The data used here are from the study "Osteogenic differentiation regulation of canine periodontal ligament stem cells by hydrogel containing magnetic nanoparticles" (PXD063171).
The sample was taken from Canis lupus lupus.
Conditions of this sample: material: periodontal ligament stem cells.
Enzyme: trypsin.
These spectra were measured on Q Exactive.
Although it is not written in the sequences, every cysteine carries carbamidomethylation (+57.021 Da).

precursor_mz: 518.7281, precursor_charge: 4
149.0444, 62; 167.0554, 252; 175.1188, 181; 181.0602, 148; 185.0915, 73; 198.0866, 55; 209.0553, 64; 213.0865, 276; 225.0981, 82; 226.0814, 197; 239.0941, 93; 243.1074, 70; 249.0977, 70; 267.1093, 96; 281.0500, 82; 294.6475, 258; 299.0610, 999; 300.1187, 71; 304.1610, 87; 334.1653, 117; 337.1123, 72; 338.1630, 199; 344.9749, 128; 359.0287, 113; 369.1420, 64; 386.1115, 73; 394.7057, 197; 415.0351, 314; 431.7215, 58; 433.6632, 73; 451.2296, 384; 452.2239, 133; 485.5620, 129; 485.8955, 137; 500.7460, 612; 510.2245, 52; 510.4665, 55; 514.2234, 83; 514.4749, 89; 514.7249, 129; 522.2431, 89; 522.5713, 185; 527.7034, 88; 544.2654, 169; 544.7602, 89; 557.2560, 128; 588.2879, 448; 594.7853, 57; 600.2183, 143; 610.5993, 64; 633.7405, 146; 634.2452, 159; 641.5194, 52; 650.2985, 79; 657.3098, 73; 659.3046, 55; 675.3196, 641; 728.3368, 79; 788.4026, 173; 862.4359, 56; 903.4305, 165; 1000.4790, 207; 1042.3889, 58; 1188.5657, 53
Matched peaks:
y1+	175.1188
int. SP	185.0915
int. PD	213.0865
b2-H2O+	225.0981
b2-NH3+	226.0814
b2+	243.1074
int. HE-H2O	249.0977
int. HE	267.1093
y4++	294.6475
int. SPD	300.1187
y2+	304.1610
y8+++	334.1653
y5++	338.1630
b6-H2O++	369.1420
b3-NH3+	386.1115
y6++	394.7057
b7-H2O++	433.6632
y3+	451.2296
y7++	452.2239
y12+++	485.5620
y12+++ isotope	485.8955
y8++	500.7460
p-H2O++++	514.2234
p-NH3++++	514.4749
p-NH3++++ isotope	514.7249
b9-H2O++	527.7034
y9++	544.2654
y14+++	557.2560
y4+	588.2879
y10++	594.7853
b5-H2O+	600.2183
y15+++	610.5993
b11-H2O++	633.7405
b11-H2O++ isotope	634.2452
y11-H2O++	650.2985
y5-H2O+	657.3098
y11++	659.3046
y5+	675.3196
y6+	788.4026
y7+	903.4305
y8+	1000.4790
y10+	1188.5657
Shortlist:
- QNCSQHETSPDISHFER: high
Chemical formula: C84H126N28O32S; Error: +0.9 ppm; Matched intensity: 68%; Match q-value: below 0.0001; Protein: Interleukin-6 receptor subunit beta (IL6ST, A0A8C0PRK7); Order not fixed by the main ion series: Q1-N2, S4-Q5